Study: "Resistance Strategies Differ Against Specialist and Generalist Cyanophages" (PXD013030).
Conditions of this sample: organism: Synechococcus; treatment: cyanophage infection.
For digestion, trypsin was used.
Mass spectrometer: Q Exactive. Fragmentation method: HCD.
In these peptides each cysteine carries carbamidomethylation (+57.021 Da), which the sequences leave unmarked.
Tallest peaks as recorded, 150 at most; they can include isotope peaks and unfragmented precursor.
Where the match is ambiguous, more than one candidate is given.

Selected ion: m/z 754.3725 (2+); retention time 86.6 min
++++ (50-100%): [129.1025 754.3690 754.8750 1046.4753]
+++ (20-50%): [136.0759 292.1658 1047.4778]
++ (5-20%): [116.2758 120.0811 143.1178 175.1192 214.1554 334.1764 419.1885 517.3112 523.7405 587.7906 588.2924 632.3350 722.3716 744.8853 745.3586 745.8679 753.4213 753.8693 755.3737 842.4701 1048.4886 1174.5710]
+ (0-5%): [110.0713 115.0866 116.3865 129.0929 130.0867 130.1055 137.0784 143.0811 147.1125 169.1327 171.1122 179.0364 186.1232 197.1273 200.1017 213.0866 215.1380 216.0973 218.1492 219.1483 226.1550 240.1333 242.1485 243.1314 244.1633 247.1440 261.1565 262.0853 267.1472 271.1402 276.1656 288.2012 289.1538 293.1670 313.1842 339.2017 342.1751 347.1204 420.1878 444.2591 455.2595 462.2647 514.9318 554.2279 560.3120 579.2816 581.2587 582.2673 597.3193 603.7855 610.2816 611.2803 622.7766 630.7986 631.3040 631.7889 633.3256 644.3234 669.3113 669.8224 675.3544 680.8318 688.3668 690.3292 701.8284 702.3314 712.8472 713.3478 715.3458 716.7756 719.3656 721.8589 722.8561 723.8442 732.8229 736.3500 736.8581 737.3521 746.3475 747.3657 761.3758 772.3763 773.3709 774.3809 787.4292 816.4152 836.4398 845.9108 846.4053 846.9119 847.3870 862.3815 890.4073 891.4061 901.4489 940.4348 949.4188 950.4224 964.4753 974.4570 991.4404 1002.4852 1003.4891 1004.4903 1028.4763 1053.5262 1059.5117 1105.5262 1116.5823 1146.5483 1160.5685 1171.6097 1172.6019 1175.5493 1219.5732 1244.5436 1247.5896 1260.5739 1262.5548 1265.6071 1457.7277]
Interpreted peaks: 175.1192 (y1), 276.1656 (y2), 517.3112 (y4), 632.3350 (y5), 747.3657 (y6), 862.3815 (y7), 949.4188 (y8), 1046.4753 (y9), 523.7405 (y9^2+), 1174.5710 (y10), 587.7906 (y10^2+), 669.3113 (y11^2+), 171.1122 (b2), 334.1764 (b3), 462.2647 (b4), 761.3758 (b7), 991.4404 (b9), 1028.4763 (y9-H2O), 579.2816 (y10-NH3^2+), 444.2591 (b4-H2O), 143.1178 (a2), 745.3586 (parent-H2O^2+), 754.3690 (parent^2+), 197.1273 (internal-LT-H2O), 214.1554 (internal-QL-CO), 215.1380 (internal-LT), 226.1550 (internal-KP), 242.1485 (internal-QL), 292.1658 (internal-YK), 313.1842 (internal-KPS), 136.0759 (imm(Y)), 137.0784 (imm(Y) isotope), 293.1670 (internal-YK isotope), 588.2924 (y10^2+ isotope), 754.8750 (parent^2+ isotope), 755.3737 (parent^2+ 2nd isotope), 950.4224 (y8 isotope), 1047.4778 (y9 isotope), 1048.4886 (y9 2nd isotope)
Candidate: GLYKPSDDDQLTR
Assignment confidence: 0.99
Modifications: none; Chemical formula: C64H102N18O24; Calculated monoisotopic mass: 1506.7314 Da; Explained intensity: 63%; Bonds covered: 10 of 12; Measured neutral mass: 1506.730 Da